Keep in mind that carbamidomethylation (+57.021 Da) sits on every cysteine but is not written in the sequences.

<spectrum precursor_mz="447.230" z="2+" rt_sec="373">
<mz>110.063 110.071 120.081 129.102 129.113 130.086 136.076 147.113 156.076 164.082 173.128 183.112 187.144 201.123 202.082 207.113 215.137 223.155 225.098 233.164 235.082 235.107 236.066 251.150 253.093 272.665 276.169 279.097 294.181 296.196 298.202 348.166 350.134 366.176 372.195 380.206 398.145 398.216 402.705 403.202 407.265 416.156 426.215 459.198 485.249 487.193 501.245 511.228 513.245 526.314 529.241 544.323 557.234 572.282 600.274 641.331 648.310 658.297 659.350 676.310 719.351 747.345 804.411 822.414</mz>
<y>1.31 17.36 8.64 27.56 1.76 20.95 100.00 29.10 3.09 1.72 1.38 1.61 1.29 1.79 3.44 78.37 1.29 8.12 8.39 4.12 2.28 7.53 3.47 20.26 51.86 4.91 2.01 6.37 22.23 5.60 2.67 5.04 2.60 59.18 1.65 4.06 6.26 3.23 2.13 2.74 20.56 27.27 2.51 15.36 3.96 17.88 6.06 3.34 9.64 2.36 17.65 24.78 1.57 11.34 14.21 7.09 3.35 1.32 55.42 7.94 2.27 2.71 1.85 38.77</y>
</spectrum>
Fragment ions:
m/z 110.071: Imm-H
m/z 120.081: Imm-F
m/z 129.102: y1-H2O
m/z 130.086: y1-NH3
m/z 136.076: Imm-Y
m/z 147.113: y1
m/z 207.113: a2
m/z 223.155: internal HL-CO
m/z 225.098: internal DH-CO
m/z 235.107: b2
m/z 251.150: internal HL
m/z 253.093: internal DH
m/z 272.665: y4++
m/z 276.169: y2-H2O
m/z 279.097: internal YD
m/z 294.181: y2
m/z 350.134: b3
m/z 366.176: internal DHL
m/z 398.216: internal HLF
m/z 402.705: y6-H2O++
m/z 407.265: y3
m/z 416.156: internal YDH
m/z 459.198: a4
m/z 487.193: b4
m/z 513.245: internal DHLF
m/z 526.314: y4-H2O
m/z 529.241: internal YDHL
m/z 544.323: y4
m/z 572.282: a5
m/z 600.274: b5
m/z 659.350: y5
m/z 719.351: a6
m/z 747.345: b6
m/z 822.414: y6
Assignment: AYDHLFK
P(correct): 0.99
Elemental formula: C43H60N10O11; Theoretical neutral mass: 892.4443 Da; Neutral mass: 892.445 Da; Stretches of unproven order: none

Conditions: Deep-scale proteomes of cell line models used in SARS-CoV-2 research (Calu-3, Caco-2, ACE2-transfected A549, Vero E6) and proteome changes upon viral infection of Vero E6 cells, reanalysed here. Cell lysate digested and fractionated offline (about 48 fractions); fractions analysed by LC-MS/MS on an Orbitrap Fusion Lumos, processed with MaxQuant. Proteins were cut into peptides with trypsin. These spectra were measured on Orbitrap Fusion Lumos.